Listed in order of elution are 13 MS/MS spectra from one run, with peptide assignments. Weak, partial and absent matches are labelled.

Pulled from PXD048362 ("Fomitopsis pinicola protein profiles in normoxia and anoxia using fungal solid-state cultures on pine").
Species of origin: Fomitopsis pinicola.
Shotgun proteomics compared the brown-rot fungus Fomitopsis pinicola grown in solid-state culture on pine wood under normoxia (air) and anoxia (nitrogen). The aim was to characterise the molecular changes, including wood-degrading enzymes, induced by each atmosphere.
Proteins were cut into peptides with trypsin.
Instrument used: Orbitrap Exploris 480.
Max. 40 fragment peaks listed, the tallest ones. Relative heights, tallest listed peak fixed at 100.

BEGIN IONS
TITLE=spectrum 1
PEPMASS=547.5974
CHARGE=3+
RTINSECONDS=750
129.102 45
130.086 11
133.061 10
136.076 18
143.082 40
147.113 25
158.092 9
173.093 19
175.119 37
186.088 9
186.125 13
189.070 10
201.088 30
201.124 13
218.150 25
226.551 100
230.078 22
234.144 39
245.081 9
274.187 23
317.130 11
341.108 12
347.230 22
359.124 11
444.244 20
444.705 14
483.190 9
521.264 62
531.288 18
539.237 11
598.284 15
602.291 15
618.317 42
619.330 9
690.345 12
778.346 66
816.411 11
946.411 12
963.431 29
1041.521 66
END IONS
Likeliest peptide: AAEDNVPQDEKPEAK
Probability correct: 90%
Measured neutral mass: 1639.770 Da
Interpreted peaks: 147.113 is y(1)+ +K, 218.150 is y(2)+ +A, 444.244 is y(4)+ +PE, 816.411 is y(7)+ +DEK, 1041.521 is y(9)+ +PQ, 521.264 is y(9)++, 143.082 is b(2)+ +AA, 129.102 is y(1)-H2O+, 130.086 is y(1)-NH3+, 201.124 is y(2)-NH3+, 598.284 is int PQDEK
Likely also present: MGQC[Carbamidomethyl]SGAEVR (2+, m/z 547.74): 175.119 is y(1)+, 189.070 is b(2)+, 274.187 is y(2)+, 317.130 is b(3)+, 531.288 is y(5)+, 618.317 is y(6)+, 778.346 is y(7)+, 963.431 is y(9)+

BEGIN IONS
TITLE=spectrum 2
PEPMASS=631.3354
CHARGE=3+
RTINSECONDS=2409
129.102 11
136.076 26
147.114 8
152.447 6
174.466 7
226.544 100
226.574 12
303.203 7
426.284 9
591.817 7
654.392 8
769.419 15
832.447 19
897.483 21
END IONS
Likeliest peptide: GRIVIDDQYNTSVQGVK
Probability correct: 90%
Measured neutral mass: 1890.984 Da
Interpreted peaks: 147.114 is y(1)+ +K, 303.203 is y(3)+ +GV, 832.447 is y(8)+, 426.284 is b(4)+, 654.392 is b(6)+ +ID, 769.419 is b(7)+ +D, 897.483 is b(8)+ +Q, 129.102 is y(1)-H2O+, 136.076 is imm(Y)

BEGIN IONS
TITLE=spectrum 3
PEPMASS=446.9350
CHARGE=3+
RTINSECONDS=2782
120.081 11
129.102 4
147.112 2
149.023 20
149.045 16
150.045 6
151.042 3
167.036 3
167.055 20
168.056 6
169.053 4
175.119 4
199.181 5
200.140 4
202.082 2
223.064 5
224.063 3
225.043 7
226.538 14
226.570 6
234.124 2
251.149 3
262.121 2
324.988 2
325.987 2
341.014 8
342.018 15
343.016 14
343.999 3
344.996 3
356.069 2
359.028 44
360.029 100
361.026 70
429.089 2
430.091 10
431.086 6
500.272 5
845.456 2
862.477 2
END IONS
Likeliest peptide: LLLHQAGFLAQK
Probability correct: 90%
Measured neutral mass: 1337.783 Da
Interpreted peaks: 147.112 is y(1)+ +K, 862.477 is y(8)+, 500.272 is y(9)++ +H, 129.102 is y(1)-H2O+, 845.456 is y(8)-NH3+, 199.181 is a(2)+, 120.081 is imm(F)

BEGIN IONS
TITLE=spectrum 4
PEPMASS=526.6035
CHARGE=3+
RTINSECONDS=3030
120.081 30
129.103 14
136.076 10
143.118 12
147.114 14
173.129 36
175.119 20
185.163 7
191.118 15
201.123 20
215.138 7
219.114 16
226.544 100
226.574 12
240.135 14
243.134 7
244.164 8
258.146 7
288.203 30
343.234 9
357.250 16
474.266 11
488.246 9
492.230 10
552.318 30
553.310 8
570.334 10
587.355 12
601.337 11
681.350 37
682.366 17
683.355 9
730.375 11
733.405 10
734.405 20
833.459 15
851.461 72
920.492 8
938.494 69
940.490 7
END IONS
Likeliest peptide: TRTELEC[Carbamidomethyl]TIADLR
Probability correct: 90%
Measured neutral mass: 1576.789 Da
Interpreted peaks: 175.119 is y(1)+ +R, 288.203 is y(2)+ +L, 474.266 is y(4)+ +AD, 587.355 is y(5)+ +I, 488.246 is b(4)+, 601.337 is b(5)+ +L, 730.375 is b(6)+ +E, 570.334 is y(5)-NH3+
Likely also present: LSGLEYTIR (2+, m/z 526.29): 201.123 is b(2)+, 258.146 is b(3)+, 552.318 is y(4)+, 851.461 is y(7)+, 938.494 is y(8)+

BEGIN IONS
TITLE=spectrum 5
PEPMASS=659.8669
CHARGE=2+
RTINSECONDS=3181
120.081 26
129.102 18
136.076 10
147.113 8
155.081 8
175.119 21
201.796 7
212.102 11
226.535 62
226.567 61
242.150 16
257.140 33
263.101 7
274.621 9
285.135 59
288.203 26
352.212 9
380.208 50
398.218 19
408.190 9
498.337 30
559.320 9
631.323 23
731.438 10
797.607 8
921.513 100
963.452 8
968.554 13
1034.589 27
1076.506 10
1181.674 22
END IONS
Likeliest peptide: HFIPNPDLPLR
Probability correct: 99%
Measured neutral mass: 1317.719 Da
Interpreted peaks: 175.119 is y(1)+ +R, 288.203 is y(2)+ +L, 498.337 is y(4)+ +LP, 921.513 is y(8)+, 1034.589 is y(9)+ +I, 1181.674 is y(10)+ +F, 285.135 is b(2)+ +HF, 398.218 is b(3)+ +I, 380.208 is b(3)-H2O+, 257.140 is a(2)+, 212.102 is int PN, 120.081 is imm(F)

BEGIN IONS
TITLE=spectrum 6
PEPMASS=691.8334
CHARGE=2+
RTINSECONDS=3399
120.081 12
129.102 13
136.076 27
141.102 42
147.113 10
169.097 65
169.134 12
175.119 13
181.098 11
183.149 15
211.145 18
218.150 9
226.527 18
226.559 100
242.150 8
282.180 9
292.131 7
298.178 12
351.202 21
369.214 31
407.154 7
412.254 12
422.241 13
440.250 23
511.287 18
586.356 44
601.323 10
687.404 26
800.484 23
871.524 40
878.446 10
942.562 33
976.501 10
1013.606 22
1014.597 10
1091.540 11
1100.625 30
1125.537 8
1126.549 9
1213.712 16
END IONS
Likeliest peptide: YQDVFEPSEIR
Probability correct: 90%
Measured neutral mass: 1381.652 Da
Interpreted peaks: 175.119 is y(1)+ +R, 601.323 is y(5)+, 976.501 is y(8)+ +VFE, 1091.540 is y(9)+ +D, 292.131 is b(2)+ +YQ, 407.154 is b(3)+ +D, 120.081 is imm(F), 136.076 is imm(Y)

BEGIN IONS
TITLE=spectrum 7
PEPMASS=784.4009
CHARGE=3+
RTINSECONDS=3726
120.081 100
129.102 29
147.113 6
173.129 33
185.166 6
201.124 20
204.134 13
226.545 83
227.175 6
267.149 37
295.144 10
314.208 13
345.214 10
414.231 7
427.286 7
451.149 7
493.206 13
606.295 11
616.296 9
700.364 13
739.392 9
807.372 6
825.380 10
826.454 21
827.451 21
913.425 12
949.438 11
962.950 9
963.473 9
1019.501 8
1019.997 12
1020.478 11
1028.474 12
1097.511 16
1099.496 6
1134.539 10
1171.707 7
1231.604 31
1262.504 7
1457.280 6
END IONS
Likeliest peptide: SIILVDQDVAYYRDPNGSPTK
Probability correct: 90%
Measured neutral mass: 2350.181 Da
Interpreted peaks: 147.113 is y(1)+ +K, 345.214 is y(3)+ +PT, 700.364 is y(7)+, 913.425 is y(16)++, 962.950 is y(17)++ +V, 1019.501 is y(18)++ +L, 201.124 is b(2)+ +SI, 314.208 is b(3)+ +I, 129.102 is y(1)-H2O+, 414.231 is y(4)-H2O+, 173.129 is a(2)+, 1019.997 is y(18)++ isotope

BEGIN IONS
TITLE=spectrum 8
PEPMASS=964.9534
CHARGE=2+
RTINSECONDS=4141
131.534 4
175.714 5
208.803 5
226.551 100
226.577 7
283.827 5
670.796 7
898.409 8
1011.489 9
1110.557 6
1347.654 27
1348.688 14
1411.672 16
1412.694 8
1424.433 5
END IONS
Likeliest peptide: GNAQFPGM[Oxidation]VITYAQMER
Probability correct: 90%
Measured neutral mass: 1927.892 Da
Interpreted peaks: 898.409 is y(7)+, 1011.489 is y(8)+ +I, 1110.557 is y(9)+ +V, 1411.672 is y(12)+ +PGM[Oxidation]

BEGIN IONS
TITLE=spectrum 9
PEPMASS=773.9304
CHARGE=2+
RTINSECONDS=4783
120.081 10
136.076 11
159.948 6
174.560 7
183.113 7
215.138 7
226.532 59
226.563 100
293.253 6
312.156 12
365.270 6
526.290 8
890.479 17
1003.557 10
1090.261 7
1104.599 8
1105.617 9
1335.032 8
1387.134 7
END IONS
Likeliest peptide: LSELTISNIGGAMLK
Probability correct: 60%
Competing matches: anything else - 40%
Measured neutral mass: 1545.846 Da
Interpreted peaks: 890.479 is y(9)+, 1003.557 is y(10)+ +I, 1104.599 is y(11)+ +T, 183.113 is b(2)-H2O+, 312.156 is b(3)-H2O+, 526.290 is b(5)-H2O+

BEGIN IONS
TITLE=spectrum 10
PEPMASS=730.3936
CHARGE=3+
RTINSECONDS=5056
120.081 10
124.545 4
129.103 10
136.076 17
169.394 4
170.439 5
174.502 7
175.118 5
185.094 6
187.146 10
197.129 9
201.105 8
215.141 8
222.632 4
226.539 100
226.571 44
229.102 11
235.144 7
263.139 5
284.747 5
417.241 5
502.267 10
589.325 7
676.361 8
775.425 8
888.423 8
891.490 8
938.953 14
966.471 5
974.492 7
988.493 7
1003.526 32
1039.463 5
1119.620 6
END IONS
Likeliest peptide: YVLDAGAQGVLVPMVSTAAQAK
Probability correct: 90%
Measured neutral mass: 2188.159 Da
Interpreted peaks: 417.241 is y(4)+, 589.325 is y(6)+ +TA, 676.361 is y(7)+ +S, 775.425 is y(8)+ +V, 1003.526 is y(10)+ +PM, 502.267 is y(10)++, 263.139 is b(2)+ +YV, 974.492 is b(10)+, 129.103 is y(1)-H2O+, 235.144 is a(2)+, 136.076 is imm(Y)

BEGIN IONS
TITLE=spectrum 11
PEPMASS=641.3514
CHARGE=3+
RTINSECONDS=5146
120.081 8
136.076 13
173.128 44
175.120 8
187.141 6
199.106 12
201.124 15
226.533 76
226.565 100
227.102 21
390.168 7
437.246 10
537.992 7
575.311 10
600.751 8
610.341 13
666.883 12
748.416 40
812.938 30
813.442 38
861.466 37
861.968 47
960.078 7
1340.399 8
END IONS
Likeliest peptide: TVPEYLALVVERDVYR
Probability correct: 90%
Measured neutral mass: 1921.032 Da
Interpreted peaks: 175.120 is y(1)+ +R, 437.246 is y(3)+ +VY, 610.341 is y(10)++, 666.883 is y(11)++ +L, 748.416 is y(12)++ +Y, 812.938 is y(13)++ +E, 861.466 is y(14)++ +P, 201.124 is b(2)+ +TV, 173.128 is a(2)+, 390.168 is int PEY, 136.076 is imm(Y), 813.442 is y(13)++ isotope, 861.968 is y(14)++ isotope

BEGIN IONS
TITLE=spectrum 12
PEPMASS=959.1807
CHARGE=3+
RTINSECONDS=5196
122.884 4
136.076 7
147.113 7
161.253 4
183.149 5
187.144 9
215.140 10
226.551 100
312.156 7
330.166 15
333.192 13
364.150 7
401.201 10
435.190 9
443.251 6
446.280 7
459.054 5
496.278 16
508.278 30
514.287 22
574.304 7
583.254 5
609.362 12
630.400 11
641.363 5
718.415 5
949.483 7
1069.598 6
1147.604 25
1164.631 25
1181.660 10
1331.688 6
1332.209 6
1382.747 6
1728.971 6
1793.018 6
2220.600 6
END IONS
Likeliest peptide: ITDFAPTAERPFVLGLPTGSSPIPTYK
Probability correct: 90%
Measured neutral mass: 2874.520 Da
Interpreted peaks: 147.113 is y(1)+ +K, 508.278 is y(4)+ +PTY, 718.415 is y(6)+ +PI, 1147.604 is y(11)+, 574.304 is y(11)++, 1164.631 is y(22)++, 215.140 is b(2)+ +IT, 330.166 is b(3)+ +D, 312.156 is b(3)-H2O+, 187.144 is a(2)+, 364.150 is int TDF, 435.190 is int TDFA, 136.076 is imm(Y)

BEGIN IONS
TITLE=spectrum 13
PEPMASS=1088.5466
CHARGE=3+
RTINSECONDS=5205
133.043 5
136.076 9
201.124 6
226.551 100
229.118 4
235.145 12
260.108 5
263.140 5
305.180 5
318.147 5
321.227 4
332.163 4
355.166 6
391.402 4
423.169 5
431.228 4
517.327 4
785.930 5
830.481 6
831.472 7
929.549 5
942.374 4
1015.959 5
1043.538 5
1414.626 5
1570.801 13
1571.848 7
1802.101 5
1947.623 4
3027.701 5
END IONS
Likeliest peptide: YVC[Carbamidomethyl]VEPGYVHGFATLPAGETWVGQQVLSAK
Probability correct: 60%
Competing matches: anything else - 40%
Measured neutral mass: 3262.618 Da
Interpreted peaks: 305.180 is y(3)+ +SAK, 517.327 is y(5)+ +VL, 830.481 is y(8)+ +GQQ, 929.549 is y(9)+ +V, 1570.801 is y(15)+, 785.930 is y(15)++, 263.140 is b(2)+ +YV, 423.169 is b(3)+ +C[Carbamidomethyl], 201.124 is y(2)-NH3+, 235.145 is a(2)+, 318.147 is int PGY, 133.043 is imm(C(cam)), 136.076 is imm(Y)